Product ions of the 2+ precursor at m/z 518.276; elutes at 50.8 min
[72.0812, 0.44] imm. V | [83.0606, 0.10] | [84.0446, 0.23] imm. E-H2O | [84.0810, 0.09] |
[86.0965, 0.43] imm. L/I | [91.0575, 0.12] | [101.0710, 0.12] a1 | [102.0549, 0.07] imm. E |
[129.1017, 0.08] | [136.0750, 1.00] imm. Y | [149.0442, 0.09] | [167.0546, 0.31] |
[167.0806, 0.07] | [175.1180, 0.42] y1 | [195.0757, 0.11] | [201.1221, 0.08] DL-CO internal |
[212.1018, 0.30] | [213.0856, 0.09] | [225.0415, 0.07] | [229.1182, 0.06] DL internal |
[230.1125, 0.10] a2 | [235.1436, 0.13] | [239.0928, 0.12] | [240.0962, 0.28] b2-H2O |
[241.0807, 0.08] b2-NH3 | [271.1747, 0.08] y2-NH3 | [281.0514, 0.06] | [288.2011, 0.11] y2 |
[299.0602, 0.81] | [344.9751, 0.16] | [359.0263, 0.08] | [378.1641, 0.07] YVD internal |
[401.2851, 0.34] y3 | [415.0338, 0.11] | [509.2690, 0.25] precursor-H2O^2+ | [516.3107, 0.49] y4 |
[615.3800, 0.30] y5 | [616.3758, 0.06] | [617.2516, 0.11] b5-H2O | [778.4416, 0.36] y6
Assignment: QEYVDLIR 99%
PTMs: none
Molecular formula: C46H74N12O15
Intensity explained: 65%
From protein: NADH-quinone oxidoreductase subunit F (nuoF, A0A0K2G7R9)
Observed mass: 1034.537 Da
Residues whose order the peaks leave open: Q1-E2

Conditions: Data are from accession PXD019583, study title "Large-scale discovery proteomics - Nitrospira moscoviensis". Organism(s): Nitrospira moscoviensis. Sample conditions: run type: fraction series; strain: M-1; genome: NZ_CP011801.1; material: cells; medium: NOB mineral salts medium with nitrite; setting: membrane bioreactor, steady state; extract: soluble protein fraction, high pH reversed-phase fractionated; fraction: high pH fraction 2. The digest was prepared with trypsin. Instrument = Q Exactive.